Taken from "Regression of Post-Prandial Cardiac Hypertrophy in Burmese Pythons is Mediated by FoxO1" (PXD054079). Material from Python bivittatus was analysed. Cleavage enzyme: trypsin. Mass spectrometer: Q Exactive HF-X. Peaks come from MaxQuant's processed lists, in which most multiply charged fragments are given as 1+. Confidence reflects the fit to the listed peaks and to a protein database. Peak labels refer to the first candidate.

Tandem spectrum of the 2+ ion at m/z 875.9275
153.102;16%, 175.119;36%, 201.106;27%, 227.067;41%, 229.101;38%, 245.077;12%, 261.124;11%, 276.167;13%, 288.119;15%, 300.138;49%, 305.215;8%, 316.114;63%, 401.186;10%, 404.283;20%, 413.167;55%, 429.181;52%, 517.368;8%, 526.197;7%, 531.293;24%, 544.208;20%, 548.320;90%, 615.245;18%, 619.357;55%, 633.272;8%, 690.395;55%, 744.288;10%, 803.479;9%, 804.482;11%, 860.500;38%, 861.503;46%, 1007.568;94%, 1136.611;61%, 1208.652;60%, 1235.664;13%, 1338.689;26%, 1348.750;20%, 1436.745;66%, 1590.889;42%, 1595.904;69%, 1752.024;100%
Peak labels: 175.119 (y1); 201.106 (internal PM-CO); 227.067 (b2-H2O); 229.101 (internal PM); 245.077 (b2); 261.124 (internal PY); 288.119 (a3); 300.138 (internal APM); 316.114 (b3); 413.167 (b4); 429.181 (internal PMAE); 526.197 (b5-H2O); 531.293 (y4-NH3); 544.208 (b5); 548.320 (y4); 615.245 (b6); 619.357 (y5); 633.272 (internal PMAEFG); 690.395 (y6); 744.288 (b7); 803.479 (y7); 860.500 (y8); 1007.568 (y9); 1136.611 (y10); 1338.689 (y12)
Plausible peptides:
* [+42.0106]-SDAPMAEFGLAAPYLR: 99%
Chemical formula: C79H119N19O24S; Calculated monoisotopic mass: 1749.8396 Da; Mass error: +0.5 ppm; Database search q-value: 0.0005; From protein: Myosin-6 (LOC103065347, A0A9F5JBQ6); Taxon: Python bivittatus; Observed mass: 1749.840 Da